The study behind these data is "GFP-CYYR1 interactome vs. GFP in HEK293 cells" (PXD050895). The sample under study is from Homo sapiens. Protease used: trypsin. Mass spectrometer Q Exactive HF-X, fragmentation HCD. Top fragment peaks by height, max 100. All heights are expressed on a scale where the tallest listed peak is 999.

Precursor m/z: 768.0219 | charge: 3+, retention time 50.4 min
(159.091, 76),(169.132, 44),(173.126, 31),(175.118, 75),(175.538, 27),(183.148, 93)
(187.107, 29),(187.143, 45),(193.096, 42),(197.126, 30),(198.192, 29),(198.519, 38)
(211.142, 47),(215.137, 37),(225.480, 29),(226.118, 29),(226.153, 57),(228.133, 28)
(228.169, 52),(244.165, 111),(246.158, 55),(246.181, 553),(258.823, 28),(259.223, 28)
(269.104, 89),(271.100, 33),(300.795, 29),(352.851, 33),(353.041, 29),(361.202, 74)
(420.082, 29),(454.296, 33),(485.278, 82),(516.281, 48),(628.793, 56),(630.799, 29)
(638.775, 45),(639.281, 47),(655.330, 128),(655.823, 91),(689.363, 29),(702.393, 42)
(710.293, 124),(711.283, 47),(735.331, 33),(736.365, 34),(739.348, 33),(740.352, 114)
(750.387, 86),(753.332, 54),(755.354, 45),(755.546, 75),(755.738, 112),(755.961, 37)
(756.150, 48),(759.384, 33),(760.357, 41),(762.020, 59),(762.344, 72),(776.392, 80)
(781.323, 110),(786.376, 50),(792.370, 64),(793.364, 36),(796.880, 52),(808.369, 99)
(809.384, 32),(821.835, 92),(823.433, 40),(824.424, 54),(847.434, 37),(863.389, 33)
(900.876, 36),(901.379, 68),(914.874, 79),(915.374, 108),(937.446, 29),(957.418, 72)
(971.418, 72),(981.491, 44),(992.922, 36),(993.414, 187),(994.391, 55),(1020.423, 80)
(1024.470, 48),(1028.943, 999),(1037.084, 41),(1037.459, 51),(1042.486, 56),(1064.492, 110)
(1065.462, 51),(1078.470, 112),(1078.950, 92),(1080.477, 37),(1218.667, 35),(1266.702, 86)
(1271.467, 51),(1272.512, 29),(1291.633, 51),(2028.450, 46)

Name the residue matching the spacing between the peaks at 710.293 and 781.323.
The distance between the peaks is 71.030, which fits the residue mass of alanine (A), 71.037.

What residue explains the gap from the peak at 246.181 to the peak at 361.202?
For a gap of 115.021, the match is aspartate (D), with residue mass 115.027.

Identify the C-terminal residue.
K, lysine.

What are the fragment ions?
b17^2 = 1028.94, y2 = 246.18, b9 = 993.41, y10^2 = 655.33, b6 = 710.29, b18^2 = 1078.47, b7 = 781.32, y18-18^2 = 1064.49, b15^2 iso1 = 915.37, b14^2 = 821.84, b17-17^2 = 1020.42, b15^2 = 914.87, imm W = 159.09, y3 = 361.20, b16^2 = 971.42, precursor-17^3 = 762.34, precursor-18^3 = 762.02, a7 = 753.33, y2-18 = 228.17, y13^2 = 796.88, b11 = 1271.47, y10-18 = 1291.63, y8^2 = 516.28

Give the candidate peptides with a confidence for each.
RYTCGEAPDYDRSQWLDVK [99%]

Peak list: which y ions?
y2, y3, y8, y10 and y13.

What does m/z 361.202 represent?
m/z 361.202 is assigned as y3, that is, the last 3 residues (DVK), charge 1+.